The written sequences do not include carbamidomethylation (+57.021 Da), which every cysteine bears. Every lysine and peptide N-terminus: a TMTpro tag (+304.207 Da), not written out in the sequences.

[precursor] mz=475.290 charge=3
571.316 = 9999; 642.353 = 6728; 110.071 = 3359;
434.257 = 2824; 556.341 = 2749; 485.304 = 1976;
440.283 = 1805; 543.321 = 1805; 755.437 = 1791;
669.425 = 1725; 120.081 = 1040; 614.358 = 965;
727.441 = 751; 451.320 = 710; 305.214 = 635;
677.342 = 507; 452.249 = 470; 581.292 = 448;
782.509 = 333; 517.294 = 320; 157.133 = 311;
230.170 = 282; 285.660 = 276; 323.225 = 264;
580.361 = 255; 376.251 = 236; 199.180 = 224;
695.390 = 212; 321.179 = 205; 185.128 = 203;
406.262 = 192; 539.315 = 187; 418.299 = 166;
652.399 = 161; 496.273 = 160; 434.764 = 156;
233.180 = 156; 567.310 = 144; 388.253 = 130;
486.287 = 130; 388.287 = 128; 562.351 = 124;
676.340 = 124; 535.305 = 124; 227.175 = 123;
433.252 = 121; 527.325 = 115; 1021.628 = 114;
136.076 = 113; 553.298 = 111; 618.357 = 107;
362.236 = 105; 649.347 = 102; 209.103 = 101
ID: ALEHAFK (0.40) / GPPAAGAFK (0.20) / other (0.40)
Matched peaks under the best match: 451.320 y1, 669.425 y3, 376.251 b1, 755.437 b4, 652.399 y3-NH3, 727.441 a4, 110.071 imm. H, 120.081 imm. F, 305.214 intact tag

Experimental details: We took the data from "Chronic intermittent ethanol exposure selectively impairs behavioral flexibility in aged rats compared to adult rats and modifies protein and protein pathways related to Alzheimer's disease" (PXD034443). Biological source: Rattus norvegicus. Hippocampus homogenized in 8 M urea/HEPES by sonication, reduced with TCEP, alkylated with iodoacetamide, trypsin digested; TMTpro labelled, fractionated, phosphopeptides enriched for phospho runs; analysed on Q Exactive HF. The sample: material: hippocampus; time: young adult (8 weeks old at start); tmt mix: ethanol gavage and water gavage rats; fraction: 20. The proteins were cleaved with trypsin. The spectra were recorded on Q Exactive HF.